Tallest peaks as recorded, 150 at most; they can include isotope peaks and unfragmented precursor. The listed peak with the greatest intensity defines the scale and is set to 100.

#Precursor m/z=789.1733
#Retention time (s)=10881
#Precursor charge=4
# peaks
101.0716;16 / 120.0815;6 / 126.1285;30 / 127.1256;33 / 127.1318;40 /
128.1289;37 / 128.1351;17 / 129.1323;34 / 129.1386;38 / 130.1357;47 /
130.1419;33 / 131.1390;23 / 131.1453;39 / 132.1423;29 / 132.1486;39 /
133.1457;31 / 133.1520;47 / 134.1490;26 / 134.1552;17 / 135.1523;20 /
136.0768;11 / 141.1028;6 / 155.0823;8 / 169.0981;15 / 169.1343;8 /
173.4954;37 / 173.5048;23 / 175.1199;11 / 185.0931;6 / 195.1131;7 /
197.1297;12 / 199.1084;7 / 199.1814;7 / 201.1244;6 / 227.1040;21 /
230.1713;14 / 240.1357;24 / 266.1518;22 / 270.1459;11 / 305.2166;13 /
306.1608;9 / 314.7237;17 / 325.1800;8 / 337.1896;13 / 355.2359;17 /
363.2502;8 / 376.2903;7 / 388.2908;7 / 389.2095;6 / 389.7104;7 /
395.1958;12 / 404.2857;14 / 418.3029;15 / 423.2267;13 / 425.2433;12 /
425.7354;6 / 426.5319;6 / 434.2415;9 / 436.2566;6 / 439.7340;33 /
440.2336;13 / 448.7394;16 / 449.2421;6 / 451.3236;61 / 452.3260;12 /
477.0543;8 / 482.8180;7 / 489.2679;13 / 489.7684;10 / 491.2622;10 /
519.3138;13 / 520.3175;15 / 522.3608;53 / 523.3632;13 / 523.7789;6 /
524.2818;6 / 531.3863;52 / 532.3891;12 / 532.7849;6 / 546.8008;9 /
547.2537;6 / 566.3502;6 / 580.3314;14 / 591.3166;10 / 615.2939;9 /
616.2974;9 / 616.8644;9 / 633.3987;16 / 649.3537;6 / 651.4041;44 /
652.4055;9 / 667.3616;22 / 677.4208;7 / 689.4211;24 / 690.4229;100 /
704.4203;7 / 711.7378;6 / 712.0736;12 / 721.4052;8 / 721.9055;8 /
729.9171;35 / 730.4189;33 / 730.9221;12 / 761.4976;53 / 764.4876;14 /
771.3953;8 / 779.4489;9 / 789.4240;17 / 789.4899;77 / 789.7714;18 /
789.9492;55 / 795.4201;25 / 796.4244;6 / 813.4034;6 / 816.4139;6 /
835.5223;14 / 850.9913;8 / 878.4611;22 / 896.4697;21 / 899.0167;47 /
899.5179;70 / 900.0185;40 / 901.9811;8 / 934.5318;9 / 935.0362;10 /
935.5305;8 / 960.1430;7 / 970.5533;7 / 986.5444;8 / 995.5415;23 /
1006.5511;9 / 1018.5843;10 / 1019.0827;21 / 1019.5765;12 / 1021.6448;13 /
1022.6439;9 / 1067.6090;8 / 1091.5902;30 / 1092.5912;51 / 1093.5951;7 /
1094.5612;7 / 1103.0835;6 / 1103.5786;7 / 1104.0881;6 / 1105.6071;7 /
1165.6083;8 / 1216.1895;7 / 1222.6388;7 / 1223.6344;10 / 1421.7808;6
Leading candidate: [+304.2071]-SSTSQTVSTPAPEPVIDSTEAIEAK[+304.2071]
Estimated confidence: 0.90
Calculated monoisotopic mass: 3152.6586 Da | Precursor mass error: +1.8 ppm | Cleavages seen: 10 of 24 | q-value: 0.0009 | Protein's organism: Mus musculus | Precursor neutral mass: 3152.664 Da
Matched peaks: 101.0716 Q immonium, 126.1285 tag reporter, 127.1256 tag reporter, 127.1318 tag reporter, 128.1289 tag reporter, 128.1351 tag reporter, 129.1323 tag reporter, 129.1386 tag reporter, 130.1357 tag reporter, 130.1419 tag reporter, 131.1390 tag reporter, 131.1453 tag reporter, 132.1423 tag reporter, 132.1486 tag reporter, 133.1457 tag reporter, 133.1520 tag reporter, 134.1490 tag reporter, 134.1552 tag reporter, 135.1523 tag reporter, 266.1518 PAP internal, 270.1459 TPA internal, 305.2166 intact tag, 395.1958 PAPE internal, 423.2267 PEPV internal, 425.2433 PVID internal, 451.3236 y1+, 452.3260 y1+ isotope, 522.3608 y2+, 523.3632 y2+ isotope, 580.3314 b3+, 591.3166 PAPEPV internal, 633.3987 y3-H2O+, 649.3537 b4-H2O+, 651.4041 y3+, 652.4055 y3+ isotope, 667.3616 b4+, 764.4876 y4+, 795.4201 b5+, 796.4244 b5+ isotope, 835.5223 y5+, 878.4611 b6-H2O+, 896.4697 b6+, 995.5415 b7+, 1165.6083 b9-H2O+

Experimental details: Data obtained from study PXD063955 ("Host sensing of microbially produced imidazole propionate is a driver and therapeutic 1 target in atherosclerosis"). Species of origin: Mus musculus. Cells lysed in 2% SDS/TCEP buffer with protease and phosphatase inhibitors, boiled, clarified; protein digested and analysed by LC-MS/MS on an Orbitrap Fusion, likely isobaric-labelled multiplexes with peptide fractions. Protease: trypsin. Which instrument and fragmentation? Orbitrap Fusion and HCD.